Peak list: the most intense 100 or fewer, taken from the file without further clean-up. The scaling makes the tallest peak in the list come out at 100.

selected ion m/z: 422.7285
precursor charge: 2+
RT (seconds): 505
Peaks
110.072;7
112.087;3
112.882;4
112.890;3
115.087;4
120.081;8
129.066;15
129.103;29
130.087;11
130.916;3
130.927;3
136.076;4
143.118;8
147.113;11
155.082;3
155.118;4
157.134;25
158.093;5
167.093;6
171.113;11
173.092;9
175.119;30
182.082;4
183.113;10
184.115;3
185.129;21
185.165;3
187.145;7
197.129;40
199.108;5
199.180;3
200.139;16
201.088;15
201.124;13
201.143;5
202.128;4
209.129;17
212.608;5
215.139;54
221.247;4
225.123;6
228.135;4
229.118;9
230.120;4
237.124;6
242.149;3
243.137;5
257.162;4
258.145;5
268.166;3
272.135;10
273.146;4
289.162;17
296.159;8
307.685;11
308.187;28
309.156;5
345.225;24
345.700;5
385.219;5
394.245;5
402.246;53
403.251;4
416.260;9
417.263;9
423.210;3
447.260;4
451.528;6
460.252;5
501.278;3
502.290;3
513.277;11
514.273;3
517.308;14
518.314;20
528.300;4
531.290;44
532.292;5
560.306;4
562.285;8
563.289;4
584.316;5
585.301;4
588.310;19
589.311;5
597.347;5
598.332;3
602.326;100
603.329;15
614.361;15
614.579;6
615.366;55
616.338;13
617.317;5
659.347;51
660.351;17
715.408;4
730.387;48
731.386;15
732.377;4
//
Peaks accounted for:
ion	m/z
y5	602.326
a2	215.139
y3	402.246
y4	531.290
y1	175.119
y2	289.162
y5 isotope	603.329
y4-H2O	513.277
y2-NH3	272.135
b3-H2O	296.159
b2-H2O	225.123
y5-H2O	584.316
y3-NH3	385.219
y4 isotope	532.292
y1-NH3	158.093
b2	243.137
y6	715.408
y3 isotope	403.251
y5-NH3	585.301
R-NH3 immonium	112.087
Proposed peptide: EIAEINR, probability 0.80; alternatively EIAELNR, probability 0.15
Leucine and isoleucine cannot be told apart here.

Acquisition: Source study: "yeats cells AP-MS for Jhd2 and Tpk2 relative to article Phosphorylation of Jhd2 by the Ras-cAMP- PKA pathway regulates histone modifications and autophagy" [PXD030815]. The biological source of the sample is Saccharomyces cerevisiae. Sample details: material: affinity-purified protein complexes from cell lysate; medium: YPD rich medium; time: grown to OD600 1.0; extract: anti-FLAG or IgG bead affinity purification, on-bead trypsin digest. The proteins were cleaved with trypsin. Spectra from Q Exactive HF, fragmentation method HCD.